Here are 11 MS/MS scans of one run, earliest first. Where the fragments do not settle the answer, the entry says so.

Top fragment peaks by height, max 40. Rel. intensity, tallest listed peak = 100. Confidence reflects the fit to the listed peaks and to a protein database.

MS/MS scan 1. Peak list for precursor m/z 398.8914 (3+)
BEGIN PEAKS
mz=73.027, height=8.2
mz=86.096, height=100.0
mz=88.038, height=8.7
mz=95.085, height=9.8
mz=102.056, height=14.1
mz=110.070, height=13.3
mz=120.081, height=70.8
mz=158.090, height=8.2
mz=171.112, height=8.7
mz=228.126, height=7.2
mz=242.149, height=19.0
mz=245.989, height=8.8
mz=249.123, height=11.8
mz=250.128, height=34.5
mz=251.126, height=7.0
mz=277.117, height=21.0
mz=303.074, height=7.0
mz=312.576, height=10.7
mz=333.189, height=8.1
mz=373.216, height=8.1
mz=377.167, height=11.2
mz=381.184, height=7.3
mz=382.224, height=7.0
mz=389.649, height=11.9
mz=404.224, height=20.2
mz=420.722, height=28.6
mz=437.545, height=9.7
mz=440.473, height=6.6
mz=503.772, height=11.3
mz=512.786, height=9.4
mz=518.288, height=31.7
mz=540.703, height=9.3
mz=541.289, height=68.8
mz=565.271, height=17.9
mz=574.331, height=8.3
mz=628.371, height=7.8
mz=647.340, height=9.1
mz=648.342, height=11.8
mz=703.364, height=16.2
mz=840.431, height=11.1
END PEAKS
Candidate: LGALHEGIASAR
Conf.: confident
Matched intensity: 49%
Annotated peaks:
  86.096 imm. L/I
  102.056 imm. E
  110.070 imm. H
  158.090 y1-NH3
  171.112 b2
  242.149 b3
  333.189 y3
  404.224 y4
  420.722 y8(2+)
  503.772 y10-H2O(2+)
  512.786 y10(2+)
  541.289 y11(2+)
  574.331 y6
  703.364 y7
  840.431 y8

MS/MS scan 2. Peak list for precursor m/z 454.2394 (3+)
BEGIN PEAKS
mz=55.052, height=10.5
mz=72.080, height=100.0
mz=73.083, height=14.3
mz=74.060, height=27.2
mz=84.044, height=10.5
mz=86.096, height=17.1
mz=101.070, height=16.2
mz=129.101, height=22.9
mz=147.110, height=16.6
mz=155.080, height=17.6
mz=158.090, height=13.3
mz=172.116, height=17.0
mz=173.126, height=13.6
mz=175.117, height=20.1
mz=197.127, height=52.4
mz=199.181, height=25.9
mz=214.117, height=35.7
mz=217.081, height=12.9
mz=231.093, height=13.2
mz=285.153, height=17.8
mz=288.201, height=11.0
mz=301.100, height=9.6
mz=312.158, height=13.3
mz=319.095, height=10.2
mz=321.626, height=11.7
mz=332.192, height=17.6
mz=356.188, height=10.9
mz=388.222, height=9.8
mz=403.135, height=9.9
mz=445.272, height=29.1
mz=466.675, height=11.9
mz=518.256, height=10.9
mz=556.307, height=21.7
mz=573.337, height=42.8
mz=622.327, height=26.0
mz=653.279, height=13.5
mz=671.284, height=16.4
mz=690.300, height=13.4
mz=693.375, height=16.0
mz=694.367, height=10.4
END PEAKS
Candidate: EISEETVQINAK
Conf.: probable
Matched intensity: 48%
Annotated peaks:
  72.080 imm. V
  73.083 imm. V M+1
  74.060 y1(2+)
  84.044 imm. E-H2O
  86.096 imm. L/I
  101.070 imm. Q
  129.101 y1-H2O
  147.110 y1
  312.158 b3-H2O
  332.192 y3
  356.188 int QIN
  445.272 y4
  556.307 y5-NH3
  573.337 y5
  671.284 b6-H2O

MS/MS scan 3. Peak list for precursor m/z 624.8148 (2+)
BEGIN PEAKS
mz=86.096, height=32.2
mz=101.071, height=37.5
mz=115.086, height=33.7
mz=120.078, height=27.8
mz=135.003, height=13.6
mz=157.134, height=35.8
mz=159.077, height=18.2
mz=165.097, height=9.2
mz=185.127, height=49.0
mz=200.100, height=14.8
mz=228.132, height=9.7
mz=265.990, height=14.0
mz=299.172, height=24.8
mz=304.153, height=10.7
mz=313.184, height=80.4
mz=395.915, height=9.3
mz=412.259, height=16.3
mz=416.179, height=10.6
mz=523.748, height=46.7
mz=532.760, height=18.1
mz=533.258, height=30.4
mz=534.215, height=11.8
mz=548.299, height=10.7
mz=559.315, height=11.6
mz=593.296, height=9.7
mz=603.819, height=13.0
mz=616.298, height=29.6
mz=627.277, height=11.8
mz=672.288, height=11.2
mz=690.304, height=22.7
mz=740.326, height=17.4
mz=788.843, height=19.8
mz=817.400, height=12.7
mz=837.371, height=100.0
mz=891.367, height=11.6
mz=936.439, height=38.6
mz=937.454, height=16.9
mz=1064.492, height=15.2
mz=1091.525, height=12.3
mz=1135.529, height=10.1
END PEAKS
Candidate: LAQVFQEEER
Conf.: confident
Matched intensity: 70%
Annotated peaks:
  86.096 imm. L/I
  101.071 imm. Q
  120.078 imm. F
  157.134 a2
  185.127 b2
  200.100 int AQ
  228.132 int QV
  299.172 int AQV
  313.184 b3
  412.259 b4
  416.179 y3-NH3
  523.748 y8-H2O(2+)
  532.760 y8(2+)
  534.215 int FQEE
  559.315 b5
  616.298 p-NH3(2+)
  672.288 y5-H2O
  690.304 y5
  837.371 y6
  936.439 y7
  1064.492 y8
  1135.529 y9

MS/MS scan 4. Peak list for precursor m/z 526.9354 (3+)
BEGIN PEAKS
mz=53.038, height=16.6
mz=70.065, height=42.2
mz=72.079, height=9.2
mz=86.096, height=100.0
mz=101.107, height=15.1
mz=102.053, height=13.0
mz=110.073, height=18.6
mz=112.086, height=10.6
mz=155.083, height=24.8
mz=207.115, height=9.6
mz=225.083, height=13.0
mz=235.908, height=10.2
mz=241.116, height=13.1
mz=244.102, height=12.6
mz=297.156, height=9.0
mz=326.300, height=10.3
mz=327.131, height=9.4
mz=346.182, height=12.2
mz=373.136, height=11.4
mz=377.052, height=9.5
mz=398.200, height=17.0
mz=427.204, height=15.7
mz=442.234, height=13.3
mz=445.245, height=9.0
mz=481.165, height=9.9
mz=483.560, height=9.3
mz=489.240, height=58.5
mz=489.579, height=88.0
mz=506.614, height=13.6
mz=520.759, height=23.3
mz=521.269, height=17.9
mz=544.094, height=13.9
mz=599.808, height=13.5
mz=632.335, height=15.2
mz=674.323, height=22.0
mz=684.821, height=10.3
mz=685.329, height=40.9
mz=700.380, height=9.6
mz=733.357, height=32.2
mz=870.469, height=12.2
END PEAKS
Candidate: LPGDGVITGHGEVDGR
Conf.: probable
Matched intensity: 54%
Annotated peaks:
  70.065 imm. P
  72.079 imm. V
  86.096 imm. L/I
  110.073 imm. H
  112.086 imm. R-NH3
  327.131 int PGDG
  489.240 y15(3+)
  489.579 y15(3+) M+1
  520.759 y10(2+)
  521.269 p-NH3(3+)
  674.323 b14(2+)
  684.821 y14(2+)
  733.357 y15(2+)

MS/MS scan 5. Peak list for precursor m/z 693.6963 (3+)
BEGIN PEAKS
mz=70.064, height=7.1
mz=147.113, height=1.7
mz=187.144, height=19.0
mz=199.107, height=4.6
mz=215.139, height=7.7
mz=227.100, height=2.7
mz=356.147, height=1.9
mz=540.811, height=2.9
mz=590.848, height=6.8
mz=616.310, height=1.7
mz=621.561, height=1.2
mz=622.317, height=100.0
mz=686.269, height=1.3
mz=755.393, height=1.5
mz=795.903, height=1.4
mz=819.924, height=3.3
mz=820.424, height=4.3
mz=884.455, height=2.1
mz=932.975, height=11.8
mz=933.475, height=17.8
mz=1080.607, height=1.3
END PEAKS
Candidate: TIPEEGTGDVPARPQGVVEK
Conf.: probable
Matched intensity: 90%
Annotated peaks:
  70.064 imm. P
  147.113 y1
  187.144 a2
  215.139 b2
  356.147 int PEE
  540.811 y10(2+)
  622.317 y18(3+)
  755.393 y15(2+)
  819.924 y16(2+)
  820.424 y16(2+) M+1
  884.455 y17(2+)
  932.975 y18(2+)
  933.475 y18(2+) M+1
  1080.607 y10

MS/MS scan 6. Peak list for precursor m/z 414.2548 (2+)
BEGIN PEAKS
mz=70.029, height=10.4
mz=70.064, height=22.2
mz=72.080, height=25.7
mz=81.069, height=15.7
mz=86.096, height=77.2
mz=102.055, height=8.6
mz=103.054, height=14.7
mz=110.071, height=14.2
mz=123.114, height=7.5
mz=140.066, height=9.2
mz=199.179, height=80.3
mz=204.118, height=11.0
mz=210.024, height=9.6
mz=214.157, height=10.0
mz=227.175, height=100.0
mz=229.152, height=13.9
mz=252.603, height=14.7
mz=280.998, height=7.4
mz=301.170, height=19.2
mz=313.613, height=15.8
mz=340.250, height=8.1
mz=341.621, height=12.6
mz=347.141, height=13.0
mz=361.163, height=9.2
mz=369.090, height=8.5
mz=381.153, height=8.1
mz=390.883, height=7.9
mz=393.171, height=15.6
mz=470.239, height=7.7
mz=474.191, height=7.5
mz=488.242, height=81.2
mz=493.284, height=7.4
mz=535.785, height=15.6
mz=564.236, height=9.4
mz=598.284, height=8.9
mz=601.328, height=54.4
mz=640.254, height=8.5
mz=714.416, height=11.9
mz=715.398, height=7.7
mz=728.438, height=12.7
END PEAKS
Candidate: LLLPSER
Conf.: probable
Matched intensity: 58%
Annotated peaks:
  70.064 imm. P
  86.096 imm. L/I
  102.055 imm. E
  199.179 a2
  227.175 b2
  301.170 y5(2+)
  470.239 y4-H2O
  488.242 y4
  601.328 y5
  714.416 y6

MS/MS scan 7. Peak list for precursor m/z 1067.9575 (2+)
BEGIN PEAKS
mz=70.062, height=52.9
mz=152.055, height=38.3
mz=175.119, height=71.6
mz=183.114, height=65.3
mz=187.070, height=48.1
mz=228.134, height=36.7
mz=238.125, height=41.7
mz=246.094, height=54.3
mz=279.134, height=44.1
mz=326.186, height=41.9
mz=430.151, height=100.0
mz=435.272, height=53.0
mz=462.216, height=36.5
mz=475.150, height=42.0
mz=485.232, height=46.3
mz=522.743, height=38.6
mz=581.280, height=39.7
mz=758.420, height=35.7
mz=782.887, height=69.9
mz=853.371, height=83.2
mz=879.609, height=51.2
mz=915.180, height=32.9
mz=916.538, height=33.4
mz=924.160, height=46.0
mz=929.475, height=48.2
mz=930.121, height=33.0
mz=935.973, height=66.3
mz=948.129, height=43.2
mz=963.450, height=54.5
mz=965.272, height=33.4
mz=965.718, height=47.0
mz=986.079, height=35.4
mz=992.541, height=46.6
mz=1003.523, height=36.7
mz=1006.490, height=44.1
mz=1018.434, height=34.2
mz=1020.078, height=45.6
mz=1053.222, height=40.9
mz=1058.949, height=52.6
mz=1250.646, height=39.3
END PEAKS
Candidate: EANDMNVDMDAGNWHFLR
Conf.: probable
Matched intensity: 23%
Annotated peaks:
  175.119 y1
  430.151 b4
  435.272 y3
  758.420 y5
  853.371 y14(2+)
  929.475 y7
  1058.949 p-H2O(2+)

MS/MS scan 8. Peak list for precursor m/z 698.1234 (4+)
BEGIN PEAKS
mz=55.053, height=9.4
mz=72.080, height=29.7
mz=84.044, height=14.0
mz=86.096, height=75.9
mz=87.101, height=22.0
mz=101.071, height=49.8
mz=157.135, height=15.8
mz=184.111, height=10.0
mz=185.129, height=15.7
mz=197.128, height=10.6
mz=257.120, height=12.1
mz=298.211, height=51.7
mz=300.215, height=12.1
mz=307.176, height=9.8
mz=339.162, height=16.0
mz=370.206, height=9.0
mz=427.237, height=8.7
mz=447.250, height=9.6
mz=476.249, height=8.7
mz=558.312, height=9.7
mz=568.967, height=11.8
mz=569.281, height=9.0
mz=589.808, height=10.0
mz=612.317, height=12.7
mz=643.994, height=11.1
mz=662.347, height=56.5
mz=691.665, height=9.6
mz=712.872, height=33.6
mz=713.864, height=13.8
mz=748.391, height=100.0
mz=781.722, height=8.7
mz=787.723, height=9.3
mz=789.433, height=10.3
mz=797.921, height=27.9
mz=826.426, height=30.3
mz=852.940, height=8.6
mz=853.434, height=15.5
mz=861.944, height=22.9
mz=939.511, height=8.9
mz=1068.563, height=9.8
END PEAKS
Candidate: IAILNDGELQQVATPLEAYHRPANR
Conf.: probable
Matched intensity: 70%
Annotated peaks:
  72.080 imm. V
  84.044 imm. E-H2O
  86.096 imm. L/I
  101.071 imm. Q
  157.135 a2
  185.129 b2
  298.211 b3
  307.176 y5(2+)
  370.206 int LQQ
  662.347 y11(2+)
  712.872 y12(2+)
  748.391 y13(2+)
  797.921 y14(2+)
  826.426 b8
  852.940 y15-H2O(2+)
  853.434 y15-NH3(2+)
  861.944 y15(2+)
  939.511 b9

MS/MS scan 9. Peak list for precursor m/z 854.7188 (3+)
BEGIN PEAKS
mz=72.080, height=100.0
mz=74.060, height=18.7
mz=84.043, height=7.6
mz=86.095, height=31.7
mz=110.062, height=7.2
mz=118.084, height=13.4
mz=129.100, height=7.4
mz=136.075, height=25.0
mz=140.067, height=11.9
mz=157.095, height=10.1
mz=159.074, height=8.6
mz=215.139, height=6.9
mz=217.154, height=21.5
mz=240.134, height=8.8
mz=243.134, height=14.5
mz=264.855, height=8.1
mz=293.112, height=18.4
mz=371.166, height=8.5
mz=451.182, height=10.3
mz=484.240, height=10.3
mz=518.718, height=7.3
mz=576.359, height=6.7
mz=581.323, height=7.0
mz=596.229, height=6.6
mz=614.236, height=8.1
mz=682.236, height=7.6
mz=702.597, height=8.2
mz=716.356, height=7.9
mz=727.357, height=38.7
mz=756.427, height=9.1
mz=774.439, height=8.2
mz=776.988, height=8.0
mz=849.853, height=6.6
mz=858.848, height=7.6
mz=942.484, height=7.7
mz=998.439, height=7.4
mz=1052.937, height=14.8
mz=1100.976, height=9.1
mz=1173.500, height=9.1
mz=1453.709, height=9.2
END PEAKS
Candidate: GTYEYYC(+57.02)IPHEMNGMVGTIEVV
Conf.: possible
Annotated peaks:
  72.080 imm. V
  74.060 imm. T
  84.043 imm. E-H2O
  86.095 imm. L/I
  118.084 y1
  129.100 int VG-CO
  136.075 imm. Y
  157.095 int VG
  159.074 b2
  215.139 int TI
  217.154 y2
  243.134 int IE
  293.112 int YE
  451.182 b4
  596.229 b5-H2O
  614.236 b5
  1173.500 b20(2+)

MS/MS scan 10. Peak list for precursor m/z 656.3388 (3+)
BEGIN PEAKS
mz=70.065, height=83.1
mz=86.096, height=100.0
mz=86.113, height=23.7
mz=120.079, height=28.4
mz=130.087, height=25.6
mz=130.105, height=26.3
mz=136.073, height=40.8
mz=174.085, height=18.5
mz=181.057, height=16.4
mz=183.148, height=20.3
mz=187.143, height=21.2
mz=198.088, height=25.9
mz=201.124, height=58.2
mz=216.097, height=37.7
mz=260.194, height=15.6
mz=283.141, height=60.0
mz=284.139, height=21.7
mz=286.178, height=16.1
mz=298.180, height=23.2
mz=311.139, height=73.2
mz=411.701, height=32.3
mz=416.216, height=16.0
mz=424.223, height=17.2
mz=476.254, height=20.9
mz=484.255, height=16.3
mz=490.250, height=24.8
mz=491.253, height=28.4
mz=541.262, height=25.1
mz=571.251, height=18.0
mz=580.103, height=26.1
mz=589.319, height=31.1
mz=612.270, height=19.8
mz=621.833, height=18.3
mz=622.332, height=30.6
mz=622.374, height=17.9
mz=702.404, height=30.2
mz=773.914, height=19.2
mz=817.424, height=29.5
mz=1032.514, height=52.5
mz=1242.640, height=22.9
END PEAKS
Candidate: FYITAEPLSQDIVDDIK
Conf.: confident
Matched intensity: 66%
Annotated peaks:
  70.065 imm. P
  86.096 imm. L/I
  120.079 imm. F
  130.087 y1-NH3
  136.073 imm. Y
  198.088 int SQ-H2O
  201.124 int LS
  216.097 int SQ
  260.194 y2
  283.141 a2
  286.178 int ITA
  311.139 b2
  424.223 b3
  490.250 y4
  541.262 int PLSQD
  589.319 y5
  621.833 y11(2+)
  702.404 y6
  817.424 y7
  1032.514 y9
  1242.640 y11

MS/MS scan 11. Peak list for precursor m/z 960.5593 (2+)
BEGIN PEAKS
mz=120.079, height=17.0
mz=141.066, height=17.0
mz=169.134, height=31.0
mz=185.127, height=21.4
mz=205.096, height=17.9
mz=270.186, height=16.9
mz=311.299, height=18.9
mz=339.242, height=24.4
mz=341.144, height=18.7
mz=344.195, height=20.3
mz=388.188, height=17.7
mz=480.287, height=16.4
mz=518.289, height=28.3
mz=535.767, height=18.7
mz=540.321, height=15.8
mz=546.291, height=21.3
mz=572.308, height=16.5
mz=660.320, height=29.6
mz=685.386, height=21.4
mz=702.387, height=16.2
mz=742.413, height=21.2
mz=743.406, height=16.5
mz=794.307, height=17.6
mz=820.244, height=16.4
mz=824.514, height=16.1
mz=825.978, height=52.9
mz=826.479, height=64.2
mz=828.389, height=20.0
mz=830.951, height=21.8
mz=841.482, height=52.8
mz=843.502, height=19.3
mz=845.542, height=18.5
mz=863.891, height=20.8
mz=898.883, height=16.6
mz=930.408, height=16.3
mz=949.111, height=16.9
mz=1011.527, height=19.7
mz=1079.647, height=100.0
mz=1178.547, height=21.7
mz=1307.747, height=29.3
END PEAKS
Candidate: LGVPVFEVPTGPPSLLGLK
Conf.: probable
Matched intensity: 43%
Annotated peaks:
  120.079 imm. F
  270.186 b3
  344.195 int PVF
  540.321 y11(2+)
  572.308 int PVFEV
  742.413 b7
  824.514 y8
  825.978 y16(2+)
  826.479 y16(2+) M+1
  841.482 b8
  1079.647 y11
  1307.747 y13

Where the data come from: Species sampled: Haloferax mediterranei ATCC 33500. The study characterises the membrane proteome of the haloarchaeon Haloferax mediterranei grown anaerobically with nitrate (denitrifying conditions). Membranes were solubilised with Triton X-100 into micelles, which were enriched for denitrification enzymes by two anion-exchange chromatography steps, and the crude extract and eluates were analysed by LC-MS/MS. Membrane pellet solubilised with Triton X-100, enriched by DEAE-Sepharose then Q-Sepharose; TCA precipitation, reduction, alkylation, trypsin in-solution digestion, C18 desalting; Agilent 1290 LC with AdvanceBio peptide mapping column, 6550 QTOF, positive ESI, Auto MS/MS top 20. Protein digestion was performed with trypsin. The peptide ions were fragmented by CID.